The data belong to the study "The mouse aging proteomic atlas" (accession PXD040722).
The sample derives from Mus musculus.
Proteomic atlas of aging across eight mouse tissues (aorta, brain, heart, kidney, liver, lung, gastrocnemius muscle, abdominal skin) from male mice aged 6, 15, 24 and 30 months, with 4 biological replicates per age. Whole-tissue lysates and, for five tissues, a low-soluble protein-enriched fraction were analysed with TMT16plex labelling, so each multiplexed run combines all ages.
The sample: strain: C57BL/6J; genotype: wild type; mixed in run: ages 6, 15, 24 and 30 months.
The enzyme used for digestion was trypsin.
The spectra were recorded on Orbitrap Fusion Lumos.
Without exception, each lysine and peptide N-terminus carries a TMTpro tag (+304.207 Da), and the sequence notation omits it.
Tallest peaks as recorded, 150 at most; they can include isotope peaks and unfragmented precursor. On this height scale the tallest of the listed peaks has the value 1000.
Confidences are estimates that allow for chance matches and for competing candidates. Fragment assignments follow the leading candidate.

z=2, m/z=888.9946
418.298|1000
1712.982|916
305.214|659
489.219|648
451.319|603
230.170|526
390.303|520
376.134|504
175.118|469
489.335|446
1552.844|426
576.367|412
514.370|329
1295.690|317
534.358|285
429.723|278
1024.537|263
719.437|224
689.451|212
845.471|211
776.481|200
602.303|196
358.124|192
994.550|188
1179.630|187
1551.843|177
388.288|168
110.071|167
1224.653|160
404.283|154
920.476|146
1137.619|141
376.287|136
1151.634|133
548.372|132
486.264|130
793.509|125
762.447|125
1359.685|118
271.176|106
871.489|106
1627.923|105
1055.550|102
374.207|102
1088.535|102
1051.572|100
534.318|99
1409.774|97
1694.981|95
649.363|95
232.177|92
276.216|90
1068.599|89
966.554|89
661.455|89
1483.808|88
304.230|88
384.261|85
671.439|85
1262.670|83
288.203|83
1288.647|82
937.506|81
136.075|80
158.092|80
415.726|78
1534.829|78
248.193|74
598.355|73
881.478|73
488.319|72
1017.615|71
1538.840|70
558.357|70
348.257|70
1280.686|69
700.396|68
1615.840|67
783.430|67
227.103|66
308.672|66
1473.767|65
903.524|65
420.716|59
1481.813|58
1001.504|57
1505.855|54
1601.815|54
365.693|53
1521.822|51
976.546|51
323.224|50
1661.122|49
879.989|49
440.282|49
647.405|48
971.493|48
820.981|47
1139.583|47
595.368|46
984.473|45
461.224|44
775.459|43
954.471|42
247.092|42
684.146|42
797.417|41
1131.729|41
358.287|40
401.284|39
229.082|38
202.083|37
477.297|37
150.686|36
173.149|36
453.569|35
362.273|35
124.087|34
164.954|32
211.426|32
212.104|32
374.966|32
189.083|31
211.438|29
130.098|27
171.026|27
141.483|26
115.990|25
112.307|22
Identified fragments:
- 451.319: y1
- 598.355: y2
- 783.430: y4
- 1001.504: y5
- 1088.535: y6
- 1288.647: y8
- 1359.685: y9
- 418.298: b1
- 489.335: b2
- 576.367: b3
- 689.451: b4
- 776.481: b5
- 994.550: b6
- 1051.572: b7
- 1179.630: b8
- 534.358: y2-CH4SO
- 719.437: y4-CH4SO
- 937.506: y5-CH4SO
- 984.473: y5-NH3
- 1024.537: y6-CH4SO
- 1137.619: y7-CH4SO
- 1224.653: y8-CH4SO
- 1295.690: y9-CH4SO
- 558.357: b3-H2O
- 671.439: b4-H2O
- 976.546: b6-H2O
- 1262.670: b9-CH4SO
- 390.303: a1
- 548.372: a3
- 661.455: a4
- 966.554: a6
- 1151.634: a8
- 879.989: precursor-H2O²⁺
- 305.214: cleaved tag
ID: IASLSW[Dioxidation]GQM[Oxidation]K
Reliability: high, 90%
Competing matches: n/a
Modifications: dioxidation on W6 and oxidation on M9
Molecular formula: C66[13C]14H131N15[15N]4O23S
Calculated mass: 1775.9737 Da
Precursor mass error: +0.5 ppm
Backbone bonds with an ion: 9 of 9
Protein: Mth938 domain-containing protein (Aamdc, Q8R0P4)
Location: 6-15
Protein's organism: Mus musculus
Observed mass: 1775.975 Da